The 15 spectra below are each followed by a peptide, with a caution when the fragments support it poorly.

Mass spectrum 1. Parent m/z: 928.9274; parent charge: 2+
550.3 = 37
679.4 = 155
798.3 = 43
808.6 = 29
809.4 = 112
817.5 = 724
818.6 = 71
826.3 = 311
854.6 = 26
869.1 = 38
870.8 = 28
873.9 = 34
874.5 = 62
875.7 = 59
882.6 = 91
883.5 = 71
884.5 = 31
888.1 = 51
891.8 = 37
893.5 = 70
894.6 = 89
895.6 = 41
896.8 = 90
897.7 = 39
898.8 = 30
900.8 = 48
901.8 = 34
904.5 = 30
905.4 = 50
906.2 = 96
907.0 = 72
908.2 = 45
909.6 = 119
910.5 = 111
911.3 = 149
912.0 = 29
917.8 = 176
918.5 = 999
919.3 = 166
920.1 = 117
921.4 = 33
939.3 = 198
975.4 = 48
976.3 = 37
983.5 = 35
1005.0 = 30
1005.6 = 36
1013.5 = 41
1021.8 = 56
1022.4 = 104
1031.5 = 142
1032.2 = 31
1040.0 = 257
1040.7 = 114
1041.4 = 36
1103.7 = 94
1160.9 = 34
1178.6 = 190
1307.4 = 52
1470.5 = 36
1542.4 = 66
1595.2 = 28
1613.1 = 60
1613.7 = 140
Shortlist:
  [Carbamidomethyl]-AEEYEFLTPM[Oxidation]EEAPK	0.55
  AE[Carbamidomethyl]EYEFLTPM[Oxidation]EEAPK	0.10
  AEE[Carbamidomethyl]YEFLTPM[Oxidation]EEAPK	0.10
  anything else	0.25
Neutral mass: 1855.840 Da
Ion assignments, taking the likeliest candidate:
550.3	b4
679.4	b5
798.3	a6
809.4	b6-NH3
817.5	y7
818.6	y7 13C
826.3	b6
918.5	y8
919.3	y8 13C
920.1	prec-H2O 2+
921.4	b7-H2O
939.3	b7
1013.5	y9-H2O
1022.4	b8-H2O
1031.5	y9
1040.7	b8
1178.6	y10
1613.7	b13

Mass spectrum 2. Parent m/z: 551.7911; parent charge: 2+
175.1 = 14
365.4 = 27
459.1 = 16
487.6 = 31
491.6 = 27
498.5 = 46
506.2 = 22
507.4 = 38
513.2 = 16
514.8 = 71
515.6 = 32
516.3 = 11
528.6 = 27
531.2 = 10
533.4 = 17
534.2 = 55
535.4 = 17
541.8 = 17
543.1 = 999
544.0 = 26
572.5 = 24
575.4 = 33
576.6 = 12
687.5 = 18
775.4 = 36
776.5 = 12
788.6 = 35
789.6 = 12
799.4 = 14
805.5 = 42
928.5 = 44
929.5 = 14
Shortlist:
  [Carbamidomethyl]-NRAEASLER	0.35
  anything else	0.65
Neutral mass: 1101.568 Da
Ion assignments:
175.1	y1
543.1	prec-H2O 2+
575.4	y5
576.6	y5 13C
775.4	y7
776.5	y7 13C
928.5	b8
929.5	b8 13C

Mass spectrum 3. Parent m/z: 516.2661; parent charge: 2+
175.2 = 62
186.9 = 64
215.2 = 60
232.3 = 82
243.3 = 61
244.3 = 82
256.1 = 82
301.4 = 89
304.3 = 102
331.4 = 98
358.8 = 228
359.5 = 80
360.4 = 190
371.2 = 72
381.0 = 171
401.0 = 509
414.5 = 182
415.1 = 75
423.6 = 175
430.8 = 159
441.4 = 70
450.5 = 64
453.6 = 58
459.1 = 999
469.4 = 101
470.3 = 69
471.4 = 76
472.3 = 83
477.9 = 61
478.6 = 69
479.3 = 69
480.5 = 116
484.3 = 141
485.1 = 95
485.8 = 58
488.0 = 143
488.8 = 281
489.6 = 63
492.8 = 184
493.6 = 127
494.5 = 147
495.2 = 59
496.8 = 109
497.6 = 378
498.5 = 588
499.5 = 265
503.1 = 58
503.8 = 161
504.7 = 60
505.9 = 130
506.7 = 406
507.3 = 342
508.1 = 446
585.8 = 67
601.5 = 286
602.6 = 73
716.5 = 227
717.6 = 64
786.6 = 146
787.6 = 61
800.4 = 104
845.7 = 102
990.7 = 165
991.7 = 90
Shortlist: no confident match
Neutral mass: 1030.518 Da

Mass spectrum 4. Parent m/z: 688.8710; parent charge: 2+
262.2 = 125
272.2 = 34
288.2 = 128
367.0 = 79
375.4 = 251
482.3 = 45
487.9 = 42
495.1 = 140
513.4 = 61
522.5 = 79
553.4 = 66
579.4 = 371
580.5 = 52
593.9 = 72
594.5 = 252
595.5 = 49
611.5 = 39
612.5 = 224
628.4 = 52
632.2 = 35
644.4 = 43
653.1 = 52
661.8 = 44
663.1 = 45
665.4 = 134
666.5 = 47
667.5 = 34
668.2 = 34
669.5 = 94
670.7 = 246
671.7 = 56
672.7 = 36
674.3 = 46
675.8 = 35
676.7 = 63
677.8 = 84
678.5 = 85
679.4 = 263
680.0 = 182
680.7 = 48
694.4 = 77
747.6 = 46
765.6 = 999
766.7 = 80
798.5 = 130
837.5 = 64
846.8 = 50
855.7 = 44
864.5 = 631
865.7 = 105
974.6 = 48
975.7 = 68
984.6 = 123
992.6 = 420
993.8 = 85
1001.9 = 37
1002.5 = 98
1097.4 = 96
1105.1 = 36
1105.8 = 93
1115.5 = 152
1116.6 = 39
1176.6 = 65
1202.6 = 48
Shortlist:
  Q[Deamidated]AALQVADGFISR	0.99
Calculated monoisotopic mass: 1375.7096 Da | Backbone bonds with an ion: 11 of 12 | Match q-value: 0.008 | From protein: Macrophage-capping protein (Capg, P24452) | Protein's organism: Mus musculus | Neutral mass: 1375.727 Da
Ion assignments:
262.2	y2
272.2	b3
375.4	y3
513.4	b5
522.5	y4
553.4	y10 2+
579.4	y5
580.5	y5 13C
594.5	b6-H2O
612.5	b6
665.4	b7-H2O
680.0	prec-H2O 2+
694.4	y6
747.6	y7-H2O
765.6	y7
766.7	y7 13C
798.5	b8
837.5	b9-H2O
855.7	b9
864.5	y8
865.7	y8 13C
984.6	b10-H2O
992.6	y9
1002.5	b10
1105.8	y10
1115.5	b11
1116.6	b11 13C
1176.6	y11
1202.6	b12

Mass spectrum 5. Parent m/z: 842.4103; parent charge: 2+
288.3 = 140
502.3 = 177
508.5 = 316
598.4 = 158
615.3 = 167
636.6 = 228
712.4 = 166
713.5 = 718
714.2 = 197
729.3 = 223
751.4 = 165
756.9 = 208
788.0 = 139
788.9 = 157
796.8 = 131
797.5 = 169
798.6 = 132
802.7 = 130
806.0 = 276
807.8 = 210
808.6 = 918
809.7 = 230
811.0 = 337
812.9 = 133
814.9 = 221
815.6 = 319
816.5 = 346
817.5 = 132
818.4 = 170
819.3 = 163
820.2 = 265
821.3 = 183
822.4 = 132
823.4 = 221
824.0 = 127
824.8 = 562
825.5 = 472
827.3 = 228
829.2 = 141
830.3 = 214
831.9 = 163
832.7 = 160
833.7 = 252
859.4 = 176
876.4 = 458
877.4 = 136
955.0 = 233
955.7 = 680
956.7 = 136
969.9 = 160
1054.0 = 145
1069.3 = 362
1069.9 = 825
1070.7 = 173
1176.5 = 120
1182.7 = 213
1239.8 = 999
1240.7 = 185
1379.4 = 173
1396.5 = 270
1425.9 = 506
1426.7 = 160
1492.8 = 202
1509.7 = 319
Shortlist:
  [Carbamidomethyl]-NSWGLNFGDQGYIR	0.80
  anything else	0.20
Neutral mass: 1682.806 Da
Ion assignments:
288.3	y2
502.3	b4
508.5	y4
598.4	b5-NH3
615.3	b5
636.6	y5
712.4	b6-NH3
713.5	y12 2+
729.3	b6
751.4	y6
808.6	y7
809.7	y7 13C
833.7	prec-H2O 2+
859.4	b7-NH3
876.4	b7
877.4	b7 13C
955.7	y8
956.7	y8 13C
1069.9	y9
1070.7	y9 13C
1176.5	b10
1182.7	y10
1239.8	y11
1240.7	y11 13C
1425.9	y12
1426.7	y12 13C
1492.8	b13-NH3
1509.7	b13

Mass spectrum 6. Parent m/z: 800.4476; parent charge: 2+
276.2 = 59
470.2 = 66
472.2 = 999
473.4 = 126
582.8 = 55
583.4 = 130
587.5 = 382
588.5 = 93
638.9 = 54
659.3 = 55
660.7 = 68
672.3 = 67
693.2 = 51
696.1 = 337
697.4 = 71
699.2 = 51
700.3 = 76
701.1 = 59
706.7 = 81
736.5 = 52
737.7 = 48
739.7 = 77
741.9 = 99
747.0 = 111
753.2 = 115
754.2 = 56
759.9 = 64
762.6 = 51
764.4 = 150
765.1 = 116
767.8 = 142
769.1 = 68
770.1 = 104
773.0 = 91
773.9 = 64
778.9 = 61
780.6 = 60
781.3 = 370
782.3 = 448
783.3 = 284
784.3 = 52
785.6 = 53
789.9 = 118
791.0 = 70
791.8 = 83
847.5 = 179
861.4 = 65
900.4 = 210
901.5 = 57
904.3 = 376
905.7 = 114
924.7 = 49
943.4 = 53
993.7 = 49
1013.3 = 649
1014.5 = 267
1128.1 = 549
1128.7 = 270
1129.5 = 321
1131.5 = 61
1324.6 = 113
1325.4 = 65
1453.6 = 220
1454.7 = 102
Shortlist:
  [Carbamidomethyl]-DLAILLGM[Oxidation]LDPVEK	0.70
  anything else	0.30
Neutral mass: 1598.881 Da
Ion assignments:
276.2	y2
470.2	b4
472.2	y4
473.4	y4 13C
583.4	b5
587.5	y5
588.5	y5 13C
696.1	b6
700.3	y6
753.2	b7
754.2	b7 13C
847.5	y7
900.4	b8
901.5	b8 13C
904.3	y8
1013.3	b9
1128.7	b10
1324.6	b12
1453.6	b13
1454.7	b13 13C

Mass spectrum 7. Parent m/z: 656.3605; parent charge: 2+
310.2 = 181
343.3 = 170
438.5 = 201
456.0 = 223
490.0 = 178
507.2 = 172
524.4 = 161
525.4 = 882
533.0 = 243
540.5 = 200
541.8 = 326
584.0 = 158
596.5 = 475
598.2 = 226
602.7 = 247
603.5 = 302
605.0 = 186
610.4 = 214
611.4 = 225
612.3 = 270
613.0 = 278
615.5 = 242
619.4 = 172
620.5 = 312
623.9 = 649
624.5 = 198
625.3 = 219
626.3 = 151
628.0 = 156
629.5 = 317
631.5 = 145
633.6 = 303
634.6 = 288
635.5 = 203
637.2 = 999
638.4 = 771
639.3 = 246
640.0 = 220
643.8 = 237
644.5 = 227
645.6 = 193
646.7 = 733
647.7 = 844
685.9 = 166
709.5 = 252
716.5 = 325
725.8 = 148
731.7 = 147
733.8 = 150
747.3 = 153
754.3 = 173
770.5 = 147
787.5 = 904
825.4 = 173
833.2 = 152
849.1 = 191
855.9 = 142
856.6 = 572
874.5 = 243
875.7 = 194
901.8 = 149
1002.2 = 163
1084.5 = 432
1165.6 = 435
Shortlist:
  [Carbamidomethyl]-VADIFLASQYK	0.75
  anything else	0.25
Neutral mass: 1310.706 Da
Ion assignments:
310.2	y2
343.3	b3
438.5	y3 or b4-H2O
525.4	y4
596.5	y5
603.5	b5
647.7	prec-H2O 2+
709.5	y6
716.5	b6
787.5	b7
856.6	y7
874.5	b8
1084.5	y9
1165.6	b10

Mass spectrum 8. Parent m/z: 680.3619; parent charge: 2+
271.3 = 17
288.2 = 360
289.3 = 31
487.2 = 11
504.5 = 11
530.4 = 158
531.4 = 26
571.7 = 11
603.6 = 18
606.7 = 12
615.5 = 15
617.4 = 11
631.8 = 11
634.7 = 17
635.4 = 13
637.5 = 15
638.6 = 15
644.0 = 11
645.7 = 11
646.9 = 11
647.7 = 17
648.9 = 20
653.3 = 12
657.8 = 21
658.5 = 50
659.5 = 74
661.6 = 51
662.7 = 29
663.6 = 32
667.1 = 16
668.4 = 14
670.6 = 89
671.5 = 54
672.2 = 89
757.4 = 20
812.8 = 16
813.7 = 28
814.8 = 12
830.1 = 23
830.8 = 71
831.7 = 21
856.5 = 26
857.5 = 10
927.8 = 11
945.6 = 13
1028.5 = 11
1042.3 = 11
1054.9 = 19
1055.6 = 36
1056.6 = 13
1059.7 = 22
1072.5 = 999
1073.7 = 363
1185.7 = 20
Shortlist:
  [Carbamidomethyl]-SRNDQVVTDLR	0.70
  anything else	0.30
Neutral mass: 1358.709 Da
Ion assignments:
288.2	y2
530.4	b4
531.4	b4 13C
658.5	b5
813.7	y7-NH3
814.8	y7-NH3 13C
830.8	y7
831.7	y7 13C
856.5	b7
857.5	b7 13C
1055.6	b9-NH3
1056.6	b9-NH3 13C
1059.7	y9
1072.5	b9
1073.7	b9 13C
1185.7	b10

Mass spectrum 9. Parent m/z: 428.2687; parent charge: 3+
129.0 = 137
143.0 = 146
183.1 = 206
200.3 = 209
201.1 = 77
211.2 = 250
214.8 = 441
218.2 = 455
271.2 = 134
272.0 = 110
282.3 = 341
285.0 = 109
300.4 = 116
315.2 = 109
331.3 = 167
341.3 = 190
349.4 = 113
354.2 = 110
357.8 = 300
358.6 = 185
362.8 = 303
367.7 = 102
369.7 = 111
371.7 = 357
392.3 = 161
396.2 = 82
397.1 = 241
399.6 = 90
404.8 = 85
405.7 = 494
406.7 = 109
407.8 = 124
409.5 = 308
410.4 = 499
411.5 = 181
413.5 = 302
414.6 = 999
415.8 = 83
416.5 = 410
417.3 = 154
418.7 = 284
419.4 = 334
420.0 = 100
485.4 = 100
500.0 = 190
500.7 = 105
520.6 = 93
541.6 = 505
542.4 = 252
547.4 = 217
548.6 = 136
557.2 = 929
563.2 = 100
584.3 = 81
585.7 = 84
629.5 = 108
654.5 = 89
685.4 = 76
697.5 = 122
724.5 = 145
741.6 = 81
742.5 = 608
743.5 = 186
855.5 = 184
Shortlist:
  [Carbamidomethyl]-INKESLLPIAK	0.75
  anything else	0.25
Neutral mass: 1281.784 Da
Ion assignments:
200.3	y2-H2O
214.8	y4 2+
218.2	y2
315.2	b5 2+
331.3	y3
410.4	y4-H2O
411.5	y4-H2O 13C
413.5	b3
419.4	b7-H2O 2+
500.0	y9 2+
541.6	y5
557.2	y10 2+
629.5	b5
654.5	y6
724.5	b6-H2O or y7-NH3
741.6	y7
742.5	b6
743.5	b6 13C
855.5	b7

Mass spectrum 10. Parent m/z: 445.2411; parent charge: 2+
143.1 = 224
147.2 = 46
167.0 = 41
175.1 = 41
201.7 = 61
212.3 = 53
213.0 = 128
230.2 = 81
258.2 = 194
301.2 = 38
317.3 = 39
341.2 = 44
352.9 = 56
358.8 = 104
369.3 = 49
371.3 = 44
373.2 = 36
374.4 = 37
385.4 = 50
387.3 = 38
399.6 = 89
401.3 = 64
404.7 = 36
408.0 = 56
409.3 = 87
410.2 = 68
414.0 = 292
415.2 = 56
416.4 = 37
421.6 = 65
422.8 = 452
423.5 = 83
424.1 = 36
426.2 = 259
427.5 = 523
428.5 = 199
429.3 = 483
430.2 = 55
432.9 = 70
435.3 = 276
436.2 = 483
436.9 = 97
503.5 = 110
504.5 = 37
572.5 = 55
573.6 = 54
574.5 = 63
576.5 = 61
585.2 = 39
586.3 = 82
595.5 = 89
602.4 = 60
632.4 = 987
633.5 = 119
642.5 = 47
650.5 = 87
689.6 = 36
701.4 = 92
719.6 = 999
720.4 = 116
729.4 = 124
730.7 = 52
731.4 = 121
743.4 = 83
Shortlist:
  [Carbamidomethyl]-ISEENIK	0.75
  anything else	0.25
Neutral mass: 888.468 Da
Ion assignments:
143.1	a1
147.2	y1
230.2	a2
258.2	b2
369.3	b3-H2O
374.4	y3
387.3	b3
436.2	prec-H2O 2+
503.5	y4
504.5	y4 13C
632.4	y5
633.5	y5 13C
701.4	y6-H2O
719.6	y6
720.4	y6 13C
743.4	b6

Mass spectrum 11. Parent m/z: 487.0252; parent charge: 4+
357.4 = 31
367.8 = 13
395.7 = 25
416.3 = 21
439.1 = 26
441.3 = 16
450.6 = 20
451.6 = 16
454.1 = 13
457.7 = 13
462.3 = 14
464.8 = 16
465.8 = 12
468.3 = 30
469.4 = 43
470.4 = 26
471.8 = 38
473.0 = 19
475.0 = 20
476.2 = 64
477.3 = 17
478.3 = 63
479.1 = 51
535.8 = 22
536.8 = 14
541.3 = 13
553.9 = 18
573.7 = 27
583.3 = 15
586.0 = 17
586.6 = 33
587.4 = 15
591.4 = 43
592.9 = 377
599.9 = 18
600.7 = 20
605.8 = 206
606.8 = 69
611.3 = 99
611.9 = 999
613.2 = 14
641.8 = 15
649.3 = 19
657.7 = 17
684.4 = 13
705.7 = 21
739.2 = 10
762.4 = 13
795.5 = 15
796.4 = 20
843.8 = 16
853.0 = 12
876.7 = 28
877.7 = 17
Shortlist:
  LGGKNYELH[Carbamidomethyl]PDKYILK	0.35
  anything else	0.65
Neutral mass: 1944.072 Da
Ion assignments:
605.8	y15-NH3 3+ or y15-H2O 3+
611.3	y15 3+
705.7	b12 2+
876.7	y7
877.7	y7 13C

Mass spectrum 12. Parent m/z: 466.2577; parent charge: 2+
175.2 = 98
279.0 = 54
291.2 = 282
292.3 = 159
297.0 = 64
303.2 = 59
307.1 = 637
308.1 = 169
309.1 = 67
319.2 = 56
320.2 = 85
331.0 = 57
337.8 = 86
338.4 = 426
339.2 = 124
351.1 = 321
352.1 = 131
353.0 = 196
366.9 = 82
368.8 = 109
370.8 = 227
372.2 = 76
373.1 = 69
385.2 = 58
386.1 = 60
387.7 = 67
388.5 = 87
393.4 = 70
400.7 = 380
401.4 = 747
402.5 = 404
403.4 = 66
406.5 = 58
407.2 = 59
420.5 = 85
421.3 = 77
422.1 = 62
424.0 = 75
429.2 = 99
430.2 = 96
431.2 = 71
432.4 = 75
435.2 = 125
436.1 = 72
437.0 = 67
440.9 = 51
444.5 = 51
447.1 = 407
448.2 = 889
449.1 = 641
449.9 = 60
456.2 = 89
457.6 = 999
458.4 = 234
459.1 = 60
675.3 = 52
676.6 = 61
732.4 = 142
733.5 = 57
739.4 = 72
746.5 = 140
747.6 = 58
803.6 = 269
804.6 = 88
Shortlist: no reliable match
Neutral mass: 930.501 Da

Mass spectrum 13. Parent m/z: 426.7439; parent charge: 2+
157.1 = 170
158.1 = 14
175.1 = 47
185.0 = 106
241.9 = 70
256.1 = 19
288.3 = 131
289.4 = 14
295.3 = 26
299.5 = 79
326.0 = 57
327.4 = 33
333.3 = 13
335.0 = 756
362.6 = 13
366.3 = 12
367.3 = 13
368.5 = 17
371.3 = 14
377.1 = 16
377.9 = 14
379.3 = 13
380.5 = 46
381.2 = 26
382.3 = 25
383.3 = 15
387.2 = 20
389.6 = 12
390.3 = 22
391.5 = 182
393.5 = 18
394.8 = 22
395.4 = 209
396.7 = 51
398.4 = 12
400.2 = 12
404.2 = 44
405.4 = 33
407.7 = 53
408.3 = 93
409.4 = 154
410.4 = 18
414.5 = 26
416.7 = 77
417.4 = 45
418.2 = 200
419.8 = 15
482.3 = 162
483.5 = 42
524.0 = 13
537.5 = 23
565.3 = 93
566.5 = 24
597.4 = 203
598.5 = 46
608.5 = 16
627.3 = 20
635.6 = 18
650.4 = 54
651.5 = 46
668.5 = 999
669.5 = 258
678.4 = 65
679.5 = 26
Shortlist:
  AIADH[Carbamidomethyl]IR	0.75
  anything else	0.25
Neutral mass: 851.473 Da
Ion assignments:
157.1	a2 or y1-H2O
175.1	y1
185.0	b2
288.3	y2
335.0	y5 2+
391.5	y6 2+
482.3	y3
483.5	y3 13C
565.3	b5
566.5	b5 13C
597.4	y4
598.5	y4 13C
668.5	y5
669.5	y5 13C
678.4	b6
679.5	b6 13C

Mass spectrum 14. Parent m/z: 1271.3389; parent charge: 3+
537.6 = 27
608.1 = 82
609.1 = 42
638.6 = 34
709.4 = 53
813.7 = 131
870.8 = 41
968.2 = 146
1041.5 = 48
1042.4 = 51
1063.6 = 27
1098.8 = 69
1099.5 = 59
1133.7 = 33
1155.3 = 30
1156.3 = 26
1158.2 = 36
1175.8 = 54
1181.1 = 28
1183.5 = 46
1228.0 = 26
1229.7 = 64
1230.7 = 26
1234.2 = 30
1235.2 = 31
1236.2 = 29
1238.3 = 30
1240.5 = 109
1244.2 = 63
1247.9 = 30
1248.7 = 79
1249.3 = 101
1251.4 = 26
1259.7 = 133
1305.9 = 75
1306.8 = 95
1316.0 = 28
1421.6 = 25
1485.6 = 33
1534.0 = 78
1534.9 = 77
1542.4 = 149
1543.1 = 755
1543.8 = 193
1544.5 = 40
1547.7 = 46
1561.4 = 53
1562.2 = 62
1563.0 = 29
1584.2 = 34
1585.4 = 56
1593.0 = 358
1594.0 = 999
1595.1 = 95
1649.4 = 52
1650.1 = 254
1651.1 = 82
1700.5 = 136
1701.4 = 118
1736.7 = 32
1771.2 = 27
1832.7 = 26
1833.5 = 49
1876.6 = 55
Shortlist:
  GLVAATITPM[Oxidation]TEN[Deamidated]GEINFPVIGQYVDYLVKEQGVK via the M+1 peak	0.70
  GLVAATITPM[Oxidation]TENGEIN[Deamidated]FPVIGQYVDYLVKEQGVK via the M+1 peak	0.15
  anything else	0.15
From protein: N-acetylneuraminate lyase (Npl, Q9DCJ9) | Protein's organism: Mus musculus | Neutral mass: 3810.995 Da (M+1 peak)
Ion assignments, taking the likeliest candidate:
709.4	b8-H2O
813.7	y21 3+ or y14 2+
968.2	y17 2+
1041.5	y18 2+
1063.6	y9
1098.8	y19 2+
1155.3	y20 2+
1183.5	b12-H2O
1259.7	y11-H2O
1305.9	y23 2+
1543.1	y27 2+
1593.0	y28 2+
1650.1	y29 2+
1700.5	y30 2+

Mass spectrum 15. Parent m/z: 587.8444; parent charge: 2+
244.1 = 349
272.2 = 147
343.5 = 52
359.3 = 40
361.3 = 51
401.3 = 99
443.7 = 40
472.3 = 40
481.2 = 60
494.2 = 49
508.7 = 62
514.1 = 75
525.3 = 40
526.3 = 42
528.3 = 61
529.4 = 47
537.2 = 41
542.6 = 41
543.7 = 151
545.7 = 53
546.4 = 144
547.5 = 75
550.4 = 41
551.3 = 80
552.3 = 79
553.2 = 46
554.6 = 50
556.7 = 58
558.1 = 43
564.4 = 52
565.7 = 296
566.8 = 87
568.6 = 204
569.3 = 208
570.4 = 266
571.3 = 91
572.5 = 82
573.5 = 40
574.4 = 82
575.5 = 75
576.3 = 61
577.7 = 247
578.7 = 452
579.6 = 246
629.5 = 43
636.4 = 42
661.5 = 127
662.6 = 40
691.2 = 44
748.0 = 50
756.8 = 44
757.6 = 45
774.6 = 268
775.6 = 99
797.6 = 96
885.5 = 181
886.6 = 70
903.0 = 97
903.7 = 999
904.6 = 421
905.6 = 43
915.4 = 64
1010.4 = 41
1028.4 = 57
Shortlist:
  [Carbamidomethyl]-TIELDGKTIK	0.45
  anything else	0.55
Neutral mass: 1173.674 Da
Ion assignments:
244.1	a2
272.2	b2
361.3	y3
401.3	b3
472.3	y4-NH3
528.3	y5-H2O
546.4	y5
578.7	prec-H2O 2+
629.5	b5
661.5	y6
662.6	y6 13C
757.6	y7-NH3
774.6	y7
775.6	y7 13C
885.5	y8-H2O
903.7	y8
904.6	y8 13C

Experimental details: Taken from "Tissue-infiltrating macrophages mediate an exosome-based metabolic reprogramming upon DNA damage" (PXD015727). The sample is from Mus musculus. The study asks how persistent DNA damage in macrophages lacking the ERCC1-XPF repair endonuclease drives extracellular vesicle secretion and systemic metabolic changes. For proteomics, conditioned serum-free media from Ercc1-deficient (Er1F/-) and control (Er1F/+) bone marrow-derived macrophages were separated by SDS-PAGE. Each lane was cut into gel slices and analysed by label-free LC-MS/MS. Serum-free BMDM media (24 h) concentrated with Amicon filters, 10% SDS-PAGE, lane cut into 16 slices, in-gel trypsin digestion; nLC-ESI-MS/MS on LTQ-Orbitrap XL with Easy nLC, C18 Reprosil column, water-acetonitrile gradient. Protease used: trypsin. The fragment scans are low resolution (about ±0.5 m/z).